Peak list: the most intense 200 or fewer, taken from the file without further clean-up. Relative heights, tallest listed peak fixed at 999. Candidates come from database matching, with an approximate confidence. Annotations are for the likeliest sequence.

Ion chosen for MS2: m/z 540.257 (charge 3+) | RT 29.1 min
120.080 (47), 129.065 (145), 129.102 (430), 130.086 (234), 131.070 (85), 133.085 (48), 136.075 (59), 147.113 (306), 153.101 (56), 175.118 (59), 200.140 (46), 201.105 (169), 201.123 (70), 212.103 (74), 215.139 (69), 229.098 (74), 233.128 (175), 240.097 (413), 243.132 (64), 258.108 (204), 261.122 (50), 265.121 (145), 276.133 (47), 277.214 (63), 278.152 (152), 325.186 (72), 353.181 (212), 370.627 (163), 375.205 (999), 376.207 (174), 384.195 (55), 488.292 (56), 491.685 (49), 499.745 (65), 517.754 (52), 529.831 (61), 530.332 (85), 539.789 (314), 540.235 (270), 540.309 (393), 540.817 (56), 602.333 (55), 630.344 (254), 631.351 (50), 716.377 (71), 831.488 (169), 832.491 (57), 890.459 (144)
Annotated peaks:
147.113 → y1 +K
278.152 → y2 +M
375.205 → y3 +P
488.292 → y4 +I
602.333 → y5 +N
716.377 → y6 +N
258.108 → b2 +EQ
129.102 → y1-H2O
130.086 → y1-NH3
261.122 → y2-NH3
131.070 → y2-NH3^2
240.097 → b2-H2O
353.181 → b3-H2O
201.105 → internal PM-CO
215.139 → internal LE-CO
229.098 → internal PM
243.132 → internal LE
325.186 → internal NIP
376.207 → y3 13C
Best match: EQLEGSSGNNNIPMK selected as M+1 [very high, 99%]
Molecular formula: C65H108N20O26S; Explained intensity: 54%; Backbone bonds with an ion: 7 of 14; Protein match: Eukaryotic initiation factor 4F subunit p150 (TIF4631, P39935); Location: 226-240; Neutral mass: 1617.749 Da (M+1 peak)

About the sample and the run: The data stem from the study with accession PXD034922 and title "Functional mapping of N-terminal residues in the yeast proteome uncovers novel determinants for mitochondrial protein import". This sample is of Saccharomyces cerevisiae origin. Sample conditions: strain: BY4741; material: cells; genotype: ARD1-protein A tagged; treatment: bait Ard1p (NatA); extract: IgG affinity purification of translating ribosomes (sel-TRAP). Proteolysis: trypsin. Instrument = Q Exactive; fragmentation = HCD.